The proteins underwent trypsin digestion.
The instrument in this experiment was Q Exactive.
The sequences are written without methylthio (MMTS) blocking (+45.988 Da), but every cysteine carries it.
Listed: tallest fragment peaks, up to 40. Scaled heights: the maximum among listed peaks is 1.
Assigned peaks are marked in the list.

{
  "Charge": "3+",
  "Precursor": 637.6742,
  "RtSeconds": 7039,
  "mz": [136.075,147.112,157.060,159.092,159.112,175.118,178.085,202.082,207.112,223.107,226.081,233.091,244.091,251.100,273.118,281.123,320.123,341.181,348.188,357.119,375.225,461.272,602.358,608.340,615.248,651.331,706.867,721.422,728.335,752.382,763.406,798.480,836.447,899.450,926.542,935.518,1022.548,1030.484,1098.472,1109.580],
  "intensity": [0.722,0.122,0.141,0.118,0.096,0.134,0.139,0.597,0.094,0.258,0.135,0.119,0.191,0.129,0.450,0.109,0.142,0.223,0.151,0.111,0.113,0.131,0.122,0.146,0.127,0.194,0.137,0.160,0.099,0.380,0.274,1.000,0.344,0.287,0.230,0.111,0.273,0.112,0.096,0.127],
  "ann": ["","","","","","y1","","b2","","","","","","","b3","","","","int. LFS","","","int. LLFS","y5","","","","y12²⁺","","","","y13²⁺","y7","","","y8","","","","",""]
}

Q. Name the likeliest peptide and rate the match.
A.
1. SNALLFSDHQPVNLTVR [near certain]

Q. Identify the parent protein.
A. Phosphatidylinositol 4,5-bisphosphate 5-phosphatase INP54 (INP54, Q08227), residues 305 to 321.

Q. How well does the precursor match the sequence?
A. Calculation gives m/z 637.6743, hence an error of -0.1 ppm.

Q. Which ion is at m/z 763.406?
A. Peak m/z 763.406 -> y13²⁺: the last 13 residues (LFSDHQPVNLTVR), charge 2+.